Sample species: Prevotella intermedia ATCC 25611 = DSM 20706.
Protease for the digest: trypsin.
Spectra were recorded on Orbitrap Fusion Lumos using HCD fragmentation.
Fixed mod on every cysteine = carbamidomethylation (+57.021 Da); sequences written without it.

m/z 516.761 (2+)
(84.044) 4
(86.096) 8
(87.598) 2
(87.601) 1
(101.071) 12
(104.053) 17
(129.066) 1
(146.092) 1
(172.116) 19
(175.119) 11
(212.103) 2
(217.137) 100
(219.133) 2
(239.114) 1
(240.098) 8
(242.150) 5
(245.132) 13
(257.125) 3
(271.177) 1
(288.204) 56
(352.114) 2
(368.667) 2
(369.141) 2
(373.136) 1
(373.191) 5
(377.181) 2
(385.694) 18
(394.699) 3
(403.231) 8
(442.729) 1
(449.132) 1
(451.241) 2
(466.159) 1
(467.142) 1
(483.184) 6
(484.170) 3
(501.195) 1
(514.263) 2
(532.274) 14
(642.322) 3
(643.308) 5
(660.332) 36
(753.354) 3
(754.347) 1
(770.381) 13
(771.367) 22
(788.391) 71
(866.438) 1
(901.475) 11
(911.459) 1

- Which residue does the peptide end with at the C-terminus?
  R (arginine).

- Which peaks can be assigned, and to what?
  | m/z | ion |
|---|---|
| 175.119 | y1 +R |
| 288.204 | y2 +I |
| 403.231 | y3 +D |
| 532.274 | y4 +E |
| 660.332 | y5 +Q |
| 788.391 | y6 +Q |
| 394.699 | y6++ |
| 901.475 | y7 +I |
| 451.241 | y7++ |
| 245.132 | b2 +MI |
| 373.191 | b3 +Q |
| 271.177 | y2-NH3 |
| 514.263 | y4-H2O |
| 642.322 | y5-H2O |
| 643.308 | y5-NH3 |
| 770.381 | y6-H2O |
| 771.367 | y6-NH3 |
| 385.694 | y6-H2O++ |
| 442.729 | y7-NH3++ |
| 217.137 | a2 |
| 242.150 | internal-IQ |
| 257.125 | internal-QQ |
| 373.136 | internal-QED |
| 501.195 | internal-QQED |
| 84.044 | immonium E-H2O |
| 86.096 | immonium L/I |
| 101.071 | immonium Q |
| 104.053 | immonium M |

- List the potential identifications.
  MIQQEDIR (confidence 0.99)

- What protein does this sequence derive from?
  L-threonylcarbamoyladenylate synthase (CLI71_11910, A0A246ETU5), residues 1 to 8; number of other genes with the same peptide: 5.

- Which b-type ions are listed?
  b2 and b3.

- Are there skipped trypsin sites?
  No.

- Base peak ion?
  Assignment for m/z 217.137: a2, i.e. the first 2 residues (MI), charge 1+, minus CO.